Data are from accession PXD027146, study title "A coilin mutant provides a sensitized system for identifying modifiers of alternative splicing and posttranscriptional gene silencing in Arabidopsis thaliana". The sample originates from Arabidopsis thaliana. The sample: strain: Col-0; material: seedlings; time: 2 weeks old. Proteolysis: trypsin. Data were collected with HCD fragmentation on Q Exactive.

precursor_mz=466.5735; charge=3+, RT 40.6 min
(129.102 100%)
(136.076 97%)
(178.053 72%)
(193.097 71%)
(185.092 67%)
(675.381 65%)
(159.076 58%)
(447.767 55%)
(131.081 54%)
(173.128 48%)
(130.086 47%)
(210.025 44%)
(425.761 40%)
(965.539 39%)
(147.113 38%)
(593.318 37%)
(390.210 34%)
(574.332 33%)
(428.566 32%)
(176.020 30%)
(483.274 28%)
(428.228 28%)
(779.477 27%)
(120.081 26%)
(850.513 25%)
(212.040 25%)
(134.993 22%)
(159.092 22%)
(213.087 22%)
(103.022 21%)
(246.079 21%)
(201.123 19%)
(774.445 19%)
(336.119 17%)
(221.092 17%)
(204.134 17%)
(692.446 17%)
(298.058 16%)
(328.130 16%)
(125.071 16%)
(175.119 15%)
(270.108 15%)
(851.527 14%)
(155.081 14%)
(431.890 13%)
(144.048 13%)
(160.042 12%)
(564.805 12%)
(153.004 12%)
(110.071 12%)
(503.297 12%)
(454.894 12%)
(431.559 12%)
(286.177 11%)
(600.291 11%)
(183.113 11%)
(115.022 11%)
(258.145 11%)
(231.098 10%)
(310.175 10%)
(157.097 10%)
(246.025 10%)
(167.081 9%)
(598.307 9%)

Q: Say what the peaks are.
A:
147.113: y1
310.175: y2
692.446: y5
779.477: y6
850.513: y7
425.761: y7²⁺
965.539: y8
483.274: y8²⁺
564.805: y9²⁺
593.318: y10²⁺
428.228: y11³⁺
213.087: b2
270.108: b3
129.102: y1-H2O
130.086: y1-NH3
185.092: a2
336.119: int(GYD)
136.076: Imm-Y
428.566: y11³⁺ 13C

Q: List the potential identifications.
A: DPGYDASLRLYK
How sure: 0.99